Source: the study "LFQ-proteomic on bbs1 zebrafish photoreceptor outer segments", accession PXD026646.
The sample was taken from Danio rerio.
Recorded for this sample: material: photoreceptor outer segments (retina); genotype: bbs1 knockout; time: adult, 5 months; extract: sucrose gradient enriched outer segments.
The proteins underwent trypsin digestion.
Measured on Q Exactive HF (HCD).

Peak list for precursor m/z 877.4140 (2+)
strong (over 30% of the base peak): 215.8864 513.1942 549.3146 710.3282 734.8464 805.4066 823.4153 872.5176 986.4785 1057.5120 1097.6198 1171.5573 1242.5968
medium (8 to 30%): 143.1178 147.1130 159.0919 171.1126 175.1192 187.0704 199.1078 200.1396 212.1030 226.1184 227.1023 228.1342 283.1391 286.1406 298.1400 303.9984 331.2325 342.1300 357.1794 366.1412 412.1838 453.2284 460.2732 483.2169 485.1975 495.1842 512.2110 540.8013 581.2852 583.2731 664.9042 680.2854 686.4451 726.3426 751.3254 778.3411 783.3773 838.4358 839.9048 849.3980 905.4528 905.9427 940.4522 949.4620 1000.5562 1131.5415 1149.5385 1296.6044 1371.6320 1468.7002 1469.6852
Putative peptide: GLDPEANAYIEQMFR
Certainty: 99%
Chemical formula: C77H116N20O25S | Theoretical neutral mass: 1752.8141 Da | Bonds covered: 12 of 14 | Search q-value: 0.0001 | Stretches of unproven order: G1-L2, M13-F14
Fragment matches: a2+ (143.1178) | b2+ (171.1126) | y1+ (175.1192) | b3+ (286.1406) | int PEA (298.1400) | int DPE (342.1300) | int PEAN (412.1838) | y3+ (453.2284) | int PEANA (483.2169) | y4+ (581.2852) | b6+ (583.2731) | b7-NH3+ (680.2854) | y5+ (710.3282) | y12-NH3++ (726.3426) | y12++ (734.8464) | b8-NH3+ (751.3254) | y6-H2O+ (805.4066) | y6+ (823.4153) | y14-H2O++ (839.9048) | y7+ (986.4785) | y8+ (1057.5120) | y9+ (1171.5573) | y10+ (1242.5968) | y11+ (1371.6320) | y12+ (1468.7002)